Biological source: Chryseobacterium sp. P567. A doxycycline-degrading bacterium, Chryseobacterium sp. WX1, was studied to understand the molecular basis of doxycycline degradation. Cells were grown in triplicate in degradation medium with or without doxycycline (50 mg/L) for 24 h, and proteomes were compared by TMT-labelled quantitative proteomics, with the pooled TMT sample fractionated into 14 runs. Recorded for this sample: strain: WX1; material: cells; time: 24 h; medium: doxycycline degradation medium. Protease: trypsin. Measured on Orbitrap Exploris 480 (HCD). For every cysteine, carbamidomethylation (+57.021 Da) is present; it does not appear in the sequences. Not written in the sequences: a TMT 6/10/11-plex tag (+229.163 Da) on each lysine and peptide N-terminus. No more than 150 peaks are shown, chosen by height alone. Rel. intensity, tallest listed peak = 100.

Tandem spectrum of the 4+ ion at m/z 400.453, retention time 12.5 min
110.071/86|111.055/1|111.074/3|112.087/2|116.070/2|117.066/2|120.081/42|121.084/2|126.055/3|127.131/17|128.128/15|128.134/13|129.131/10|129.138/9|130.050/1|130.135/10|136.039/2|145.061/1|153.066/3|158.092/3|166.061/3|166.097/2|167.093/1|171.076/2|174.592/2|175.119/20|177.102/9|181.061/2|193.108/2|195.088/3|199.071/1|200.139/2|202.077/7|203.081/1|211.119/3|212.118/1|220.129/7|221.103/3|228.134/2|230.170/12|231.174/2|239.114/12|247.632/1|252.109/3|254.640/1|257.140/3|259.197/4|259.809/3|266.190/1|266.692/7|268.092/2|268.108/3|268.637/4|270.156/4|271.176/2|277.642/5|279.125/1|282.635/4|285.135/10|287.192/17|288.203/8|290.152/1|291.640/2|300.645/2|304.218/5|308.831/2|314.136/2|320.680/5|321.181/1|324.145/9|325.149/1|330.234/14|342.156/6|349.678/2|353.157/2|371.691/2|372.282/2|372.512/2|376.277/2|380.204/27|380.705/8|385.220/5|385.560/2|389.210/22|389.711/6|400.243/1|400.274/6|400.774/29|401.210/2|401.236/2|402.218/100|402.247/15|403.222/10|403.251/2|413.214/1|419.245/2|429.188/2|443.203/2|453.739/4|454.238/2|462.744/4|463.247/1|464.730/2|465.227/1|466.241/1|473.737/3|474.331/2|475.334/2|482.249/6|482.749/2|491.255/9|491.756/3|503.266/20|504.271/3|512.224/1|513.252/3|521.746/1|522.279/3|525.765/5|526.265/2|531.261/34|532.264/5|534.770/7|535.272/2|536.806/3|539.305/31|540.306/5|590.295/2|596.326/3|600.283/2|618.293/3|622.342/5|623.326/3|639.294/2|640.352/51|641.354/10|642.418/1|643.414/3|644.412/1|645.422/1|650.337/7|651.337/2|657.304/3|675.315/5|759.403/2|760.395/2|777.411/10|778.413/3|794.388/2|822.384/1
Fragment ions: 175.119 -> y1 | 288.203 -> y2 | 402.247 -> y3 | 539.305 -> y4 | 270.156 -> y4(2+) | 640.352 -> y5 | 320.680 -> y5(2+) | 777.411 -> y6 | 389.210 -> y6(2+) | 259.809 -> y6(3+) | 462.744 -> y7(2+) | 308.831 -> y7(3+) | 491.255 -> y8(2+) | 534.770 -> y9(2+) | 287.192 -> b1 | 402.218 -> b2 | 531.261 -> b3 | 618.293 -> b4 | 675.315 -> b5 | 822.384 -> b6 | 158.092 -> y1-17 | 271.176 -> y2-17 | 385.220 -> y3-17 | 522.279 -> y4-17 | 622.342 -> y5-18 | 623.326 -> y5-17 | 759.403 -> y6-18 | 380.204 -> y6-18(2+) | 453.739 -> y7-18(2+) | 482.249 -> y8-18(2+) | 525.765 -> y9-18(2+) | 513.252 -> b3-18 | 600.283 -> b4-18 | 657.304 -> b5-18 | 521.746 -> b8-18(2+) | 259.197 -> a1 | 503.266 -> a3 | 590.295 -> a4 | 794.388 -> a6 | 117.066 -> int. SG-28 | 145.061 -> int. SG | 200.139 -> int. NL-28 | 211.119 -> int. HT-28 | 221.103 -> int. HT-18 | 228.134 -> int. NL | 239.114 -> int. HT | 252.109 -> int. HN | 257.140 -> int. FH-28 | 285.135 -> int. FH | 342.156 -> int. GFH | 353.157 -> int. THN | 429.188 -> int. SGFH | 443.203 -> int. GFHT | 466.241 -> int. THNL | 110.071 -> H immonium | 112.087 -> R-17 immonium | 120.081 -> F immonium | 230.170 -> intact tag | 127.131 -> reporter | 128.128 -> reporter | 128.134 -> reporter | 129.131 -> reporter | 129.138 -> reporter | 130.135 -> reporter | 111.074 -> H immonium iso1 | 121.084 -> F immonium iso1 | 231.174 -> intact tag iso1 | 321.181 -> y5(2+) iso1 | 380.705 -> y6-18(2+) iso1 | 389.711 -> y6(2+) iso1 | 403.222 -> b2 iso1 | 403.251 -> y3 iso1 | 454.238 -> y7-18(2+) iso1 | 463.247 -> y7(2+) iso1 | 482.749 -> y8-18(2+) iso1 | 491.756 -> y8(2+) iso1 | 504.271 -> a3 iso1 | 526.265 -> y9-18(2+) iso1 | 532.264 -> b3 iso1 | 535.272 -> y9(2+) iso1 | 540.306 -> y4 iso1 | 641.354 -> y5 iso1 | 778.413 -> y6 iso1
Candidate sequences:
  GDESGFHTHNLR: 0.99
Modified residues: only the fixed ones
Elemental formula: C65[13C]4H104N21[15N]O22
Calculated mass: 1597.7800 Da
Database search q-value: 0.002
Protein match: Cupin domain-containing protein (EU348_16350, A0A411DQM8)
Residues: 80-91
Measured neutral mass: 1597.783 Da
Order taken from the database: none